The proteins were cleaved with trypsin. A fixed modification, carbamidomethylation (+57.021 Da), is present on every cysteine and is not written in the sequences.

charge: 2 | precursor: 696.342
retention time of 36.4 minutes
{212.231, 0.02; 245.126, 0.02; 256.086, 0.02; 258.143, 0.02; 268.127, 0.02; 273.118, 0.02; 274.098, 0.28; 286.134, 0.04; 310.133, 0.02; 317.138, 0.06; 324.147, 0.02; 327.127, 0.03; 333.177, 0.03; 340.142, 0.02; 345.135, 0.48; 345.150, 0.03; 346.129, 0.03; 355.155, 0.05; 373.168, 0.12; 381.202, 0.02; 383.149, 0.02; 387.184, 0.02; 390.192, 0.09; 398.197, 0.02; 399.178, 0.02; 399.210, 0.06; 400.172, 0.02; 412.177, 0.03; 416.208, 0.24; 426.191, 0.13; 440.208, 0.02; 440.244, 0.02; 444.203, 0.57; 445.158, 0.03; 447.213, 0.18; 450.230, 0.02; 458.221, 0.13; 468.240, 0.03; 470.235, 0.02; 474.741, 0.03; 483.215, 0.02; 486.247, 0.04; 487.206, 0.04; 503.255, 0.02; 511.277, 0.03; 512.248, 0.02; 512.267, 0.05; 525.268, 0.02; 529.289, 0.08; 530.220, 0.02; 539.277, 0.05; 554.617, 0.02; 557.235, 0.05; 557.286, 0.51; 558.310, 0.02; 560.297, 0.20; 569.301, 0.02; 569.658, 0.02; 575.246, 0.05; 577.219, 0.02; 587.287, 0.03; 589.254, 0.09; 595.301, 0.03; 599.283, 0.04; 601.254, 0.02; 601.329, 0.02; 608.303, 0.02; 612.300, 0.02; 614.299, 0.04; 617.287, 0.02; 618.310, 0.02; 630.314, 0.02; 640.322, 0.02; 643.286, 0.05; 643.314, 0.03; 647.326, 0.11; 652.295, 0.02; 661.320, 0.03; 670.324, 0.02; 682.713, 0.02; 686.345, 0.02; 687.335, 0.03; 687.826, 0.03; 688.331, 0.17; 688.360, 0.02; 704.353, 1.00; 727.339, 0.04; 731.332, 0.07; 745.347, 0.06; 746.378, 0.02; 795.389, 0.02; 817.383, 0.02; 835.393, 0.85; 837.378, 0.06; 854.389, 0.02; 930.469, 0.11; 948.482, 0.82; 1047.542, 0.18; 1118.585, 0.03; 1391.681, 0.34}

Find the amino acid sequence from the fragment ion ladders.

A precursor at m/z 696.342 with charge 2+ means a neutral mass of 1390.669 Da.

y series read C-terminus first; origin at water plus a proton (19.018):
y? 333.177: +314.159 = tentatively K + W, order unknown
y? 390.192: +57.015 = G
y? 447.213: +57.021 = G
y? 560.297: +113.084 = L/I
y? 647.326: +87.029 = S
y? 704.353: +57.027 = G
y? 835.393: +131.040 = M
y? 948.482: +113.089 = L/I
y? 1047.542: +99.060 = V
y? 1118.585: +71.043 = A
Remaining mass between the last y ion and MH+: 273.09 = tentatively S + W, order unknown

The b ladder begins at 1.007 (a proton) and is read from the N-terminus:
b? 274.098: +273.091 = a gap, left open
b? 345.135: +71.037 = A
b? 444.203: +99.068 = V
b? 557.286: +113.083 = L/I
b? 688.331: +131.045 = M
b? 745.347: +57.016 = G

These steps get as far as (273.091 Da)AVLMGSLGG(314.159 Da), leaving the gaps open. L stands for leucine or isoleucine, which have the same mass.

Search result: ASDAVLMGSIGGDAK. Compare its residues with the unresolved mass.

- ASD: calculated 273.096, observed 273.091
- DAK: calculated 314.159, observed 314.159
The whole peptide comes to 1390.676 Da, against 1390.669 measured.

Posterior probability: 99%
What each peak is: 704.353 = y8, 835.393 = y9, 948.482 = y10, 444.203 = b5, 557.286 = b6, 345.135 = b4, 274.098 = b3, 416.208 = a5, 560.297 = y6, 1047.542 = y11, 447.213 = y5, 688.331 = b7, 426.191 = b5-H2O, 373.168 = y4-NH3, 647.326 = y7, 930.469 = y10-H2O, 390.192 = y4, 529.289 = a6, 745.347 = b8, 539.277 = b6-H2O, 727.339 = b8-H2O, 286.134 = internal-DAV, 327.127 = b4-H2O, 333.177 = y3, 1118.585 = y12, 474.741 = y10(2+), 687.335 = precursor-H2O(2+), 687.826 = precursor-NH3(2+), 670.324 = b7-H2O, 652.295 = y14-NH3(2+), 817.383 = y9-H2O, 258.143 = internal-GSI, 686.345 = y8-H2O, 256.086 = b3-H2O, 630.314 = y7-NH3, 608.303 = y13-H2O(2+)